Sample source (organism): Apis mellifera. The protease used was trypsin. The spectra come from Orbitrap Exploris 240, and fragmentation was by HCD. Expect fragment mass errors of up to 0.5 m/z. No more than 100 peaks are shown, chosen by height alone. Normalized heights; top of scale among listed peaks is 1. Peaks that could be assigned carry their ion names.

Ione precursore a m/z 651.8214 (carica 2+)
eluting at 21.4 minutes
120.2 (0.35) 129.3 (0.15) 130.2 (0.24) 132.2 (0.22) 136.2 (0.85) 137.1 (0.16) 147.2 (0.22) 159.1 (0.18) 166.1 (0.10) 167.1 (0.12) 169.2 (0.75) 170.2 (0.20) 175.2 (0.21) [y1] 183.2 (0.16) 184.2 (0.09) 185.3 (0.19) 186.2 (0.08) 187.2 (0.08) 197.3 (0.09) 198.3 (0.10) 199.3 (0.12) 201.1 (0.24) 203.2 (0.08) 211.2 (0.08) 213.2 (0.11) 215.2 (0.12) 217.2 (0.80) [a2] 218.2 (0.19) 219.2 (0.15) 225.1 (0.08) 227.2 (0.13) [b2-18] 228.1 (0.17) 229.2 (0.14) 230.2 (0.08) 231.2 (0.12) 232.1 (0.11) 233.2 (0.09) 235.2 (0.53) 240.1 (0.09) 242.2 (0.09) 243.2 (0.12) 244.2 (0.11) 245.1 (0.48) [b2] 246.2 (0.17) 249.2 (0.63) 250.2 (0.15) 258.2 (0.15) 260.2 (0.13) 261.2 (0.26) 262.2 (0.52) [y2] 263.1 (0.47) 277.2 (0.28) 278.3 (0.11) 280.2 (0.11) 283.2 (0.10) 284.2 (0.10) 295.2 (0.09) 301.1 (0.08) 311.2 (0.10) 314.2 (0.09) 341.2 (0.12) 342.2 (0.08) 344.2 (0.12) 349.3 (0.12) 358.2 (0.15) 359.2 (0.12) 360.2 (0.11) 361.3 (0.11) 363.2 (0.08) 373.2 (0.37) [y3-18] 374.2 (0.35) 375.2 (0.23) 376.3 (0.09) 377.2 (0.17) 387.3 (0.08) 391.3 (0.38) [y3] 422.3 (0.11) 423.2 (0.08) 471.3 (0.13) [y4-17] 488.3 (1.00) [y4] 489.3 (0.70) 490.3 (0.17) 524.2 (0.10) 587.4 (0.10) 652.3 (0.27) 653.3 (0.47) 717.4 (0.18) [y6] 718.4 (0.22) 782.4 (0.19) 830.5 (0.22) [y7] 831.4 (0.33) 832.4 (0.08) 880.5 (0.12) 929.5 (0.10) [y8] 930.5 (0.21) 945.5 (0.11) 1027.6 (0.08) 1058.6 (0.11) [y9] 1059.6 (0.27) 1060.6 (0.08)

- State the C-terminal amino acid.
  R (arginine).

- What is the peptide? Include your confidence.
  LMEVINDPESR
Confidence: 99%
Runners-up: none found

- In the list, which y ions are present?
  y1, y2, y3, y4, y6, y7, y8 and y9.